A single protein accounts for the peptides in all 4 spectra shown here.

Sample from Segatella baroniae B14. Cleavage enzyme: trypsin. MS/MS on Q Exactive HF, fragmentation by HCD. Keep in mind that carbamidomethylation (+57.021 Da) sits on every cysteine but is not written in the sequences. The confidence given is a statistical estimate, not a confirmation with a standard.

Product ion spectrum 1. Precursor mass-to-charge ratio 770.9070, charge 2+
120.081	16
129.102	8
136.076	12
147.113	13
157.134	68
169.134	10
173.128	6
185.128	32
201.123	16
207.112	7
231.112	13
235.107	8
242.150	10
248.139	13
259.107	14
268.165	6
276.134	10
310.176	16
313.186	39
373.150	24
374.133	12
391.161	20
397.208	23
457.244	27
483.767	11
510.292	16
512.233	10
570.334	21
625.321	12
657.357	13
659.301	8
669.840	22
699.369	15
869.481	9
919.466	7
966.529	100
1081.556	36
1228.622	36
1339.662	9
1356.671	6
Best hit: AIQFDPVAEIFYK
Confidence: 0.99
What each peak is:
  147.113 y(1)
  310.176 y(2)
  457.244 y(3)
  570.334 y(4)
  699.369 y(5)
  869.481 y(7)
  966.529 y(8)
  483.767 y(8)^2
  1081.556 y(9)
  1228.622 y(10)
  1356.671 y(11)
  185.128 b(2)
  313.186 b(3)
  129.102 y(1)-18
  1339.662 y(11)-17
  669.840 y(11)-18^2
  157.134 a(2)
  242.150 internal IQ
  248.139 internal QF-28
  268.165 internal PVA
  276.134 internal QF
  391.161 internal QFD
  397.208 internal PVAE
  510.292 internal PVAEI
  657.357 internal PVAEIF
  120.081 immonium F
  136.076 immonium Y

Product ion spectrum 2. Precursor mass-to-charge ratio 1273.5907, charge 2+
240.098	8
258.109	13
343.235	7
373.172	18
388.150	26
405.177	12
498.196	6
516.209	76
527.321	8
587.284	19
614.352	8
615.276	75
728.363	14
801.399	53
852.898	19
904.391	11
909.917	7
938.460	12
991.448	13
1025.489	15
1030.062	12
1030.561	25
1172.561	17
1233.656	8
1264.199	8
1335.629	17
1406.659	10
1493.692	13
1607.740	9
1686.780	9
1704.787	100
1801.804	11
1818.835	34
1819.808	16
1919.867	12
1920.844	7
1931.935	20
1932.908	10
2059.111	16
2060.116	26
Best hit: (pyro)-QFEQVLNPNSAYFSHPELDEAK
Confidence: 0.99
What each peak is:
  801.399 y(7)
  938.460 y(8)
  1025.489 y(9)
  1172.561 y(10)
  1335.629 y(11)
  1406.659 y(12)
  1493.692 y(13)
  1607.740 y(14)
  1704.787 y(15)
  852.898 y(15)^2
  1818.835 y(16)
  909.917 y(16)^2
  1931.935 y(17)
  388.150 b(3)
  516.209 b(4)
  615.276 b(5)
  728.363 b(6)
  1686.780 y(15)-18
  1801.804 y(16)-17
  498.196 b(4)-18
  587.284 a(5)
  240.098 internal EQ-18
  258.109 internal EQ
  405.177 internal FEQ

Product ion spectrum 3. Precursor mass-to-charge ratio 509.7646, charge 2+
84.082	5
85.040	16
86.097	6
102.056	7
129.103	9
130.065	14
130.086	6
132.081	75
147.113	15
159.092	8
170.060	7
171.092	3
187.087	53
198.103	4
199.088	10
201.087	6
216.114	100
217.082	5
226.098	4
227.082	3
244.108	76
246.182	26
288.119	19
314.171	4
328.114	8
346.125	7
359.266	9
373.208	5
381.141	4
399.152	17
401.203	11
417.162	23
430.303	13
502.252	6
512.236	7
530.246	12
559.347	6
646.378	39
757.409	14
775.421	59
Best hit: GWESEAIVK
Confidence: 0.99
What each peak is:
  147.113 y(1)
  246.182 y(2)
  359.266 y(3)
  430.303 y(4)
  559.347 y(5)
  646.378 y(6)
  775.421 y(7)
  244.108 b(2)
  129.103 y(1)-18
  130.086 y(1)-17
  757.409 y(7)-18
  226.098 b(2)-18
  216.114 a(2)
  201.087 internal EA
  217.082 internal ES
  288.119 internal SEA
  314.171 internal EAI
  328.114 internal ESE-18
  346.125 internal ESE
  401.203 internal SEAI
  417.162 internal ESEA
  84.082 immonium K-17
  86.097 immonium L/I
  102.056 immonium E
  159.092 immonium W

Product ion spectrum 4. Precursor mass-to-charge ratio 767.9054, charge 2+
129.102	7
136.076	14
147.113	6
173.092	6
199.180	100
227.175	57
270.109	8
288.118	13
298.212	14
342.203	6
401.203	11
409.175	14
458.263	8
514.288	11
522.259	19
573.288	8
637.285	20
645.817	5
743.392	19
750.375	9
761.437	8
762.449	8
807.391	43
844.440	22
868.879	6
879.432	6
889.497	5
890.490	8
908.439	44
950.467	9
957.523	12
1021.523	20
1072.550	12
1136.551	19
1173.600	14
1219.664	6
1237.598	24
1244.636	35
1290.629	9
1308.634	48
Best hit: IIATDLTGLDLM(ox)DK
Confidence: 0.99
What each peak is:
  147.113 y(1)
  409.175 y(3)
  522.259 y(4)
  637.285 y(5)
  750.375 y(6)
  807.391 y(7)
  908.439 y(8)
  1021.523 y(9)
  1136.551 y(10)
  1237.598 y(11)
  1308.634 y(12)
  227.175 b(2)
  298.212 b(3)
  514.288 b(5)
  129.102 y(1)-18
  458.263 y(4)-64
  573.288 y(5)-64
  743.392 y(7)-64
  844.440 y(8)-64
  957.523 y(9)-64
  1072.550 y(10)-64
  1173.600 y(11)-64
  1244.636 y(12)-64
  1290.629 y(12)-18
  645.817 y(12)-18^2
  199.180 a(2)
  173.092 internal AT
  270.109 internal ATD-18
  288.118 internal ATD
  342.203 internal LDL
  401.203 internal IATD

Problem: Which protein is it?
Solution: Thioredoxin family protein (PBR_1467, D8DTI3).

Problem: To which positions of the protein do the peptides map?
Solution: AIQFDPVAEIFYK (120-132), QFEQVLNPNSAYFSHPELDEAK (186-207), GWESEAIVK (310-318), IIATDLTGLDLMDK (336-349).

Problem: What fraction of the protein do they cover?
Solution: Out of 356 residues, 58; that is 16%.